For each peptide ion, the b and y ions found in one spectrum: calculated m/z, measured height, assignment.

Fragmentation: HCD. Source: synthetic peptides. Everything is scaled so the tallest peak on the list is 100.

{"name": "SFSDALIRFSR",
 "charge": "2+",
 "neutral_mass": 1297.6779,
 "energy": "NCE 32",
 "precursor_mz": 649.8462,
 "mz": [175.119, 235.108, 262.151, 322.140, 339.706, 396.248, 409.219, 431.767, 437.167, 489.280, 508.204, 532.796, 565.320, 606.330, 621.288, 678.405, 791.489, 862.526, 890.473, 1037.542, 1064.585, 1124.573],
 "intensity": [18, 17, 3, 3, 1, 2, 8, 100, 3, 4, 4, 6, 2, 4, 3, 2, 2, 1, 4, 1, 3, 6],
 "assignment": ["y_1+", "b_2+", "y_2+", "b_3+", "y_5++", "y_6++", "y_3+", "y_7++", "b_4+", "y_8++", "b_5+", "y_9++", "y_4+", "y_10++", "b_6+", "y_5+", "y_6+", "y_7+", "b_8+", "b_9+", "y_9+", "b_10+"]}

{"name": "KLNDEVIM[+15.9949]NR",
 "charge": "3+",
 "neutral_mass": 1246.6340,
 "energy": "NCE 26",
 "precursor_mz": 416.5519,
 "mz": [175.119, 218.602, 242.186, 275.144, 289.162, 300.653, 324.679, 356.229, 436.197, 471.256, 537.268, 549.281, 600.299, 648.350, 699.367, 812.451],
 "intensity": [6, 3, 2, 26, 16, 2, 4, 3, 97, 23, 1, 100, 71, 16, 66, 5],
 "assignment": ["y_1+", "y_3++", "b_2+", "y_4++", "y_2+", "b_5++", "y_5++", "b_3+", "y_3+", "b_4+", "b_9++", "y_4+", "b_5+", "y_5+", "b_6+", "b_7+"]}

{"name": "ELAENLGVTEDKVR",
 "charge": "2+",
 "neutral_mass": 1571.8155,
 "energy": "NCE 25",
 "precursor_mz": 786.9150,
 "mz": [175.119, 243.134, 274.187, 314.171, 402.282, 443.214, 452.248, 508.790, 517.309, 557.257, 565.812, 630.333, 646.352, 665.852, 670.341, 722.394, 727.362, 747.400, 826.430, 846.468, 903.489, 927.478, 1016.573, 1130.616, 1171.548, 1259.659, 1330.696, 1398.711],
 "intensity": [9, 15, 5, 10, 13, 9, 2, 2, 8, 11, 14, 22, 7, 54, 19, 11, 4, 47, 5, 16, 100, 1, 25, 28, 2, 13, 11, 4],
 "assignment": ["y_1+", "b_2+", "y_2+", "b_3+", "y_3+", "b_4+", "y_8++", "y_9++", "y_4+", "b_5+", "y_10++", "y_11++", "y_5+", "y_12++", "b_6+", "y_13++", "b_7+", "y_6+", "b_8+", "y_7+", "y_8+", "b_9+", "y_9+", "y_10+", "b_11+", "y_11+", "y_12+", "b_13+"]}

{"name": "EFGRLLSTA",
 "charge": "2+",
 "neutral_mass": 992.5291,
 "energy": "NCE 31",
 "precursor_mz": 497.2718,
 "mz": [191.103, 278.135, 391.219, 490.241, 603.325, 716.409, 717.425, 803.441, 864.494],
 "intensity": [82, 9, 4, 12, 12, 40, 100, 40, 13],
 "assignment": ["y_2+", "y_3+", "y_4+", "b_4+", "b_5+", "b_6+", "y_7+", "b_7+", "y_8+"]}

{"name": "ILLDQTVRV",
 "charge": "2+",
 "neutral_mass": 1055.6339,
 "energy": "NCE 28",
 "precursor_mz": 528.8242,
 "mz": [118.086, 227.175, 274.187, 340.259, 373.256, 415.740, 455.286, 472.282, 474.303, 602.362, 717.389, 830.473, 943.557],
 "intensity": [1, 40, 3, 2, 3, 4, 2, 3, 7, 16, 38, 100, 17],
 "assignment": ["y_1+", "b_2+", "y_2+", "b_3+", "y_3+", "y_7++", "b_4+", "y_8++", "y_4+", "y_5+", "y_6+", "y_7+", "y_8+"]}

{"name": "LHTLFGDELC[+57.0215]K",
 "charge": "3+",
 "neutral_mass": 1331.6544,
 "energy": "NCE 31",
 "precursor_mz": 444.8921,
 "mz": [147.113, 251.150, 307.143, 332.652, 335.190, 352.198, 420.228, 465.282, 549.270, 612.350, 664.297, 669.372, 721.319, 784.399],
 "intensity": [97, 58, 92, 9, 7, 83, 75, 69, 64, 20, 41, 11, 100, 13],
 "assignment": ["y_1+", "b_2+", "y_2+", "y_5++", "b_6++", "b_3+", "y_3+", "b_4+", "y_4+", "b_5+", "y_5+", "b_6+", "y_6+", "b_7+"]}

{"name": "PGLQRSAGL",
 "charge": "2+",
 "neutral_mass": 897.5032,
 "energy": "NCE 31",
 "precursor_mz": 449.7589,
 "mz": [132.102, 155.081, 189.123, 268.166, 276.666, 320.182, 355.701, 384.212, 396.224, 503.294, 552.325, 631.352, 710.394, 744.436, 767.416, 801.458],
 "intensity": [8, 20, 6, 3, 2, 5, 5, 2, 2, 7, 2, 23, 5, 22, 9, 100],
 "assignment": ["y_1+", "b_2+", "y_2+", "b_3+", "b_5++", "b_6++", "b_7++", "b_8++", "b_4+", "y_5+", "b_5+", "y_6+", "b_7+", "y_7+", "b_8+", "y_8+"]}

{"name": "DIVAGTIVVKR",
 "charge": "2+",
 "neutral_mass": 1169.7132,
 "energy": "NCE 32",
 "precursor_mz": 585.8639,
 "mz": [175.119, 229.118, 303.214, 307.721, 328.187, 358.245, 386.756, 399.224, 402.282, 422.274, 456.245, 471.808, 501.351, 528.350, 557.293, 614.435, 715.482, 772.504, 843.541, 942.609],
 "intensity": [12, 100, 5, 2, 42, 2, 12, 6, 8, 27, 2, 40, 18, 2, 1, 13, 11, 60, 76, 32],
 "assignment": ["y_1+", "b_2+", "y_2+", "y_5++", "b_3+", "y_6++", "y_7++", "b_4+", "y_3+", "y_8++", "b_5+", "y_9++", "y_4+", "y_10++", "b_6+", "y_5+", "y_6+", "y_7+", "y_8+", "y_9+"]}

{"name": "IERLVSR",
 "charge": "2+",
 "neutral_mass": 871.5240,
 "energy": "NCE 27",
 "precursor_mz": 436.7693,
 "mz": [175.119, 243.134, 262.151, 315.706, 361.219, 380.227, 399.235, 474.303, 512.319, 611.388, 698.420],
 "intensity": [43, 16, 10, 100, 8, 9, 14, 31, 4, 25, 37],
 "assignment": ["y_1+", "b_2+", "y_2+", "y_5++", "y_3+", "y_6++", "b_3+", "y_4+", "b_4+", "b_5+", "b_6+"]}

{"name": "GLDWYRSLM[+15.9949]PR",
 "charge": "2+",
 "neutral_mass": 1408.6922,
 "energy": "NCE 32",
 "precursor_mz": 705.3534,
 "mz": [175.119, 272.172, 562.787, 1138.535],
 "intensity": [29, 29, 100, 14],
 "assignment": ["y_1+", "y_2+", "y_8++", "b_9+"]}

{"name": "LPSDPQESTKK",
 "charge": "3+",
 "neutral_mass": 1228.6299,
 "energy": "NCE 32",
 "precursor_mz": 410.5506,
 "mz": [147.113, 211.144, 232.147, 275.208, 376.255, 409.224, 413.203, 463.287, 466.738, 510.256, 558.780, 592.330, 638.314, 720.389, 817.441, 932.468, 1019.500],
 "intensity": [40, 14, 6, 20, 17, 91, 46, 48, 9, 19, 44, 54, 6, 16, 100, 17, 33],
 "assignment": ["y_1+", "b_2+", "y_4++", "y_2+", "y_3+", "y_7++", "b_4+", "y_4+", "y_8++", "b_5+", "y_10++", "y_5+", "b_6+", "y_6+", "y_7+", "y_8+", "y_9+"]}